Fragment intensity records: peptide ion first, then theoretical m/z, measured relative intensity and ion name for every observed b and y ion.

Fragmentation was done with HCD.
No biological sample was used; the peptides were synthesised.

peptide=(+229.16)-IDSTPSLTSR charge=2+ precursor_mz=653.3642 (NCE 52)
175.1190 100 y1
262.1510 25 y2
343.2543 37 b1
363.1987 16 y3
381.2112 21 y7^2
458.2812 94 b2
476.2827 6 y4
545.3132 49 b3
563.3148 4 y5
646.3609 42 b4
660.3675 12 y6
743.4137 1 b5
761.4152 2 y7
830.4457 11 b6
848.4472 11 y8
963.4742 2 y9

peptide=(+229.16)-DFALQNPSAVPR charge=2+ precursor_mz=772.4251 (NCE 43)
175.1190 37 y1
272.1717 53 y2
345.1971 100 b1
371.2401 9 y3
442.2773 9 y4
491.2774 5 y9^2
492.2656 54 b2
529.3093 5 y5
563.3027 96 b3
626.3621 32 y6
676.3867 59 b4
740.4050 15 y7
804.4453 53 b5
868.4636 13 y8
918.4882 40 b6
981.5476 9 y9
1052.5847 11 y10
1102.5730 5 b8
1199.6531 28 y11

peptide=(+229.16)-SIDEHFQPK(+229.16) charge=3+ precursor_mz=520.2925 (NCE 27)
237.1679 3 y2^2
374.7314 2 y4^2
376.2757 7 y1
406.2110 58 b5^2
443.2608 5 y5^2
473.3285 100 y2
479.7452 36 b6^2
507.7821 36 y6^2
543.7745 70 b7^2
545.3132 41 b3
601.3871 16 y3
674.3558 14 b4
748.4555 8 y4
811.4147 8 b5
958.4832 2 b6

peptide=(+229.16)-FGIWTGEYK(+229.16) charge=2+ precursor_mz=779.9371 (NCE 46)
376.2757 24 y1
377.2386 43 b1
434.2601 100 b2
539.3391 19 y2
547.3442 38 b3
668.3817 3 y3
725.4031 10 y4
733.4235 8 b4
826.4508 7 y5
834.4711 3 b5
891.4926 3 b6
1012.5301 3 y6
1020.5352 2 b7

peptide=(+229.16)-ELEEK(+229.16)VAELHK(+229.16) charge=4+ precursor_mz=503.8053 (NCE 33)
257.1710 55 y2^2
313.7130 27 y3^2
359.2128 3 b1
376.2757 48 y1
378.2343 2 y4^2
413.7528 2 y5^2
428.2798 1 y7^3
471.2939 2 y8^3
472.2969 4 b2
513.3347 39 y2
544.3236 36 b5^2
546.3152 5 b10^3
552.0029 1 y10^3
593.8578 23 b6^2
601.3395 4 b3
626.4187 7 y3
629.3764 27 b7^2
693.8976 100 b8^2
730.3821 2 b4
750.4397 31 b9^2
755.4613 3 y4
826.4984 2 y5

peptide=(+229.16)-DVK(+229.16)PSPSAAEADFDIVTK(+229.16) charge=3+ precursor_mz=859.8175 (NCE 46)
345.1971 100 b1
345.2416 6 y4^2
376.2757 82 y1
401.2654 32 b3^2
444.2656 44 b2
449.7917 6 b4^2
477.3234 78 y2
493.3078 34 b5^2
541.8342 3 b6^2
576.3918 36 y3
585.3502 51 b7^2
620.8687 37 b8^2
656.3873 14 b9^2
689.4759 15 y4
720.9086 12 b10^2
801.5234 20 b3
804.5028 8 y5
813.9406 9 b12^2
951.5712 6 y6
985.6083 4 b5
1066.5981 4 y7